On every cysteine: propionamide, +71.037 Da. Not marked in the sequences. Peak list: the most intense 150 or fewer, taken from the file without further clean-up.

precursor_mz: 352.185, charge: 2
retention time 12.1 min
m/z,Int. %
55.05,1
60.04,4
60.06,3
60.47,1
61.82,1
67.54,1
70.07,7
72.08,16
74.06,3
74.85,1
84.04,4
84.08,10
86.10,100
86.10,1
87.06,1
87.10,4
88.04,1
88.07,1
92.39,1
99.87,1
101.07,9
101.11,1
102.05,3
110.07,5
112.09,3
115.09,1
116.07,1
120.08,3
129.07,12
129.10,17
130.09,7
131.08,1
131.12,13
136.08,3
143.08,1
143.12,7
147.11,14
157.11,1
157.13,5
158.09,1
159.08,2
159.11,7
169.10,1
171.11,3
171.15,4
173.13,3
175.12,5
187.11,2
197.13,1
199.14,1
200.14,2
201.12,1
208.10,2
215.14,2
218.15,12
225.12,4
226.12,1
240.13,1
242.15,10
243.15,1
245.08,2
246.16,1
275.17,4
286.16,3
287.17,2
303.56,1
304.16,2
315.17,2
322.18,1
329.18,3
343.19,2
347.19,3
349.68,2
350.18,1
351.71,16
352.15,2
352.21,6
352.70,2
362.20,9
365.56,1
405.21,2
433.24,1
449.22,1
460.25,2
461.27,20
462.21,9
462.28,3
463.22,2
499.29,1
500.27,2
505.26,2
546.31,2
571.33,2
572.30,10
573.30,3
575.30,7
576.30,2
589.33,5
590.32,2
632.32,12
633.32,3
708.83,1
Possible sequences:
* AGLDEAK (99%)
Share of listed intensity explained: 50% | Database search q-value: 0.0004 | From protein: Tetratricopeptide repeat domain 39C (TTC39C, A0AAA9S2M3) | Protein's organism: Bos taurus | Neutral mass: 702.355 Da | Residues whose order the peaks leave open: none
Fragment matches:
- 147.11: y1
- 218.15: y2
- 347.19: y3
- 575.30: y5
- 632.32: y6
- 129.07: b2
- 242.15: b3
- 129.10: y1-18
- 130.09: y1-17
- 200.14: y2-18
- 201.12: y2-17
- 329.18: y3-18
- 101.07: a2
- 143.12: GL-28 internal
- 171.11: GL internal
- 245.08: DE internal
- 84.04: imm(E-18)
- 84.08: imm(K-17)
- 86.10: imm(L/I)
- 88.04: imm(D)
- 101.11: imm(K)
- 102.05: imm(E)
- 87.10: imm(L/I) iso1
- 243.15: b3 iso1
- 633.32: y6 iso1

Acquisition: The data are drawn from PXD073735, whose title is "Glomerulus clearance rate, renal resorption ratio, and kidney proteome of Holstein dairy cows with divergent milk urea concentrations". The sample under study is from Bos taurus. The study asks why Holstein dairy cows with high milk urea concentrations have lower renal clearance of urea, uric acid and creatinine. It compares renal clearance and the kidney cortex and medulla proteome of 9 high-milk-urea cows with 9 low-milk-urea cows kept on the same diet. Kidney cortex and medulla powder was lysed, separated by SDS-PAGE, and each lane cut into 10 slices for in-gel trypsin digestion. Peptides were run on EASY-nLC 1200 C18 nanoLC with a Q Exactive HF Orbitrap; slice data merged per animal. Conditions of this sample: strain: German Holstein; material: kidney cortex and medulla; medium: total mixed ration, 15% crude protein. Cleavage enzyme: trypsin. Which instrument? Q Exactive HF.